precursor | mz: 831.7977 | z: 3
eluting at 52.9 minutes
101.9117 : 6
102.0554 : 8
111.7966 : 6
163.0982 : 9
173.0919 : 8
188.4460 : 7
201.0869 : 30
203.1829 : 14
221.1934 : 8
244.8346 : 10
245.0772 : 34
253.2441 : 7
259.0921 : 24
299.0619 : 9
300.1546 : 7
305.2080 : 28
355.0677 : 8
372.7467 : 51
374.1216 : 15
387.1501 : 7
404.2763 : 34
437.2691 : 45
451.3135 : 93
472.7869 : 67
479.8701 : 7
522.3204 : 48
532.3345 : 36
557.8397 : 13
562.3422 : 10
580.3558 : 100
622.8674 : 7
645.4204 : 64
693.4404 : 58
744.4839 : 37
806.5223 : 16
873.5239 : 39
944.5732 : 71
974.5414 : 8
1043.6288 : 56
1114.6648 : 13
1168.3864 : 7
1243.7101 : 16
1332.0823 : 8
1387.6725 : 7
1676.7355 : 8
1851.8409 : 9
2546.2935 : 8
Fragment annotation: 580.3558 = y(2), 451.3135 = y(1), 944.5732 = b(6), 645.4204 = b(3), 693.4404 = y(3), 1043.6288 = b(7), 873.5239 = b(5), 744.4839 = b(4), 532.3345 = b(2), 404.2763 = b(1), 201.0869 = internal EA, 305.2080 = whole tag, 259.0921 = internal EE, 806.5223 = y(4), 1243.7101 = b(9), 1114.6648 = b(8), 562.3422 = y(2)-H2O, 173.0919 = internal EA-CO, 102.0554 = E immonium, 300.1546 = internal VEA, 387.1501 = internal AEAD
Putative IDs:
* [+304.2054]-VQLVEAVAEADEELLEK[+304.2054] (0.99)
Modifications: an iTRAQ 8-plex tag on the N-terminus and an iTRAQ 8-plex tag on K17
Error: -4.9 ppm
Intensity explained: 64%
Cleavages seen: 13 of 16
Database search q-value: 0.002
Taxon: Microcystis aeruginosa

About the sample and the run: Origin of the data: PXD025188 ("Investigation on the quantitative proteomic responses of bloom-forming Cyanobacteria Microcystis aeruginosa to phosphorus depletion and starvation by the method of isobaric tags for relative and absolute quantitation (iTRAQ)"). The sample was taken from Microcystis aeruginosa. Sample conditions: strain: FACHB-905; material: cells; medium: BG-11 with varied phosphorus; time: 7 days; mixed conditions: phosphorus 5.4 mg/L (2 replicates), 0.054 mg/L (3 replicates), 0 mg/L (3 replicates); fraction: SCX fraction 8. The peptides come from proteins digested with trypsin. Spectra from Q Exactive HF, fragmentation method HCD.